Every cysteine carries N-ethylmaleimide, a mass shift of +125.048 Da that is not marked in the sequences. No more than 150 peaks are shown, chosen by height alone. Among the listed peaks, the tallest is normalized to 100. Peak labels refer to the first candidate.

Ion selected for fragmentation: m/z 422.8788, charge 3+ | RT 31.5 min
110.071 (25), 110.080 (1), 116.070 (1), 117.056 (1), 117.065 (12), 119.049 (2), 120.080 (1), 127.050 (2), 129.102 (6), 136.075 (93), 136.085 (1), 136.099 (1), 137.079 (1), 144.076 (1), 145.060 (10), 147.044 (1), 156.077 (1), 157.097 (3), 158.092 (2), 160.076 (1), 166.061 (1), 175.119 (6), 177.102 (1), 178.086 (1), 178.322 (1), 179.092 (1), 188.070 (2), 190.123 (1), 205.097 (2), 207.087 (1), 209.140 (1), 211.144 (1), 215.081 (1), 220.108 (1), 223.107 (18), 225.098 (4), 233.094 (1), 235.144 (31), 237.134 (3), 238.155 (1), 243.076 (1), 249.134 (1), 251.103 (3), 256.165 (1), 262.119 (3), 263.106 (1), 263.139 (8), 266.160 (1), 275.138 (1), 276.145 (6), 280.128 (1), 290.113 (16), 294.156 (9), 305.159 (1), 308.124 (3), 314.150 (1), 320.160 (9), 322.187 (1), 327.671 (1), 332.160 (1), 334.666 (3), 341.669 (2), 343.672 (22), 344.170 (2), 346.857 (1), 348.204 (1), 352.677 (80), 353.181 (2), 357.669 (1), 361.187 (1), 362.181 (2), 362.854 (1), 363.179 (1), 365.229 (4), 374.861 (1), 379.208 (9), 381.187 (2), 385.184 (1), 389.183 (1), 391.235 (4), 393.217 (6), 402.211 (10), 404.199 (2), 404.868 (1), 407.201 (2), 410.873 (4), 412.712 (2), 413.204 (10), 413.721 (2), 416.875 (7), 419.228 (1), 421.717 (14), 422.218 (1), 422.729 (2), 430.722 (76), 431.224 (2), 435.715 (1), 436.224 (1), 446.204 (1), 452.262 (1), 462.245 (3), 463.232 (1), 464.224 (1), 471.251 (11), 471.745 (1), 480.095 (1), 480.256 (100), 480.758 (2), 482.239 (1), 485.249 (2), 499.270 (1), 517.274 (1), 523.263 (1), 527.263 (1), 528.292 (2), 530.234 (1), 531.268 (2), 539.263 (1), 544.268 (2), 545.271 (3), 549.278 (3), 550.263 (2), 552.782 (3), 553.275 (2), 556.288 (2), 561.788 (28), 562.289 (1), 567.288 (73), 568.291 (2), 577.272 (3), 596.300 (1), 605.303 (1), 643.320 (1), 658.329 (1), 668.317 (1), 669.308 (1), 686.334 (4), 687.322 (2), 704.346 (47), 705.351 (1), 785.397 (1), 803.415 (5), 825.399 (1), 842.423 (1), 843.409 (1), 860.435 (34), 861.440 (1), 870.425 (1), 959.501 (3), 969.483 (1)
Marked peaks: 110.07 H immonium; 117.07 a2; 120.08 F immonium; 127.05 b2-H2O; 129.10 int. VG-CO; 136.08 Y immonium; 137.08 Y immonium isotope; 145.06 b2; 157.10 int. VG; 158.09 y1-NH3; 175.12 y1; 177.10 int. GF-CO; 205.10 int. GF; 207.09 int. HS-H2O; 209.14 int. VH-CO; 223.11 int. SY-CO; 225.10 int. HS; 233.09 int. SY-H2O; 235.14 int. YV-CO; 237.13 int. VH; 251.10 int. SY; 256.17 int. VGV; 263.14 int. YV; 280.13 a3; 290.11 b3-H2O; 294.16 int. GVH; 305.16 y2-NH3; 308.12 b3; 320.16 int. YVG; 322.19 y2; 341.67 b7-H2O^2+; 343.67 y6-H2O^2+; 344.17 y6-H2O^2+ isotope; 352.68 y6^2+; 353.18 y6^2+ isotope; 362.18 y3-NH3; 374.86 y10^3+; 379.21 y3; 381.19 int. GVHS; 385.18 b8-H2O^2+; 389.18 b4-H2O; 402.21 y7^2+; 416.88 parent-H2O^3+; 419.23 int. YVGV; 430.72 y8^2+; 431.22 y8^2+ isotope; 446.20 b5-H2O; 462.25 y4-H2O; 463.23 y4-NH3; 464.22 b10-H2O^2+; 471.25 y9-H2O^2+; 471.75 y9-NH3^2+; 480.26 y4; 545.27 b6-H2O; 549.28 y5-H2O; 550.26 y5-NH3; 552.78 y10-H2O^2+; 553.28 y10-NH3^2+; 561.79 y10^2+; 562.29 y10^2+ isotope; 567.29 y5; 568.29 y5 isotope; 596.30 y11-H2O^2+; 605.30 y11^2+; 686.33 y6-H2O; 687.32 y6-NH3; 704.35 y6; 705.35 y6 isotope; 803.42 y7; 842.42 y8-H2O; 843.41 y8-NH3; 860.44 y8; 861.44 y8 isotope; 959.50 y9
Ranked matches:
- GSYVGVHSTGFR (0.99)
Mass error: -0.6 ppm
Bonds covered: 11 of 11
Precursor neutral mass: 1265.615 Da

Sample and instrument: Species in the dataset: Yarrowia lipolytica and Rhodotorula toruloides. Protease: trypsin. Fragmentation | HCD.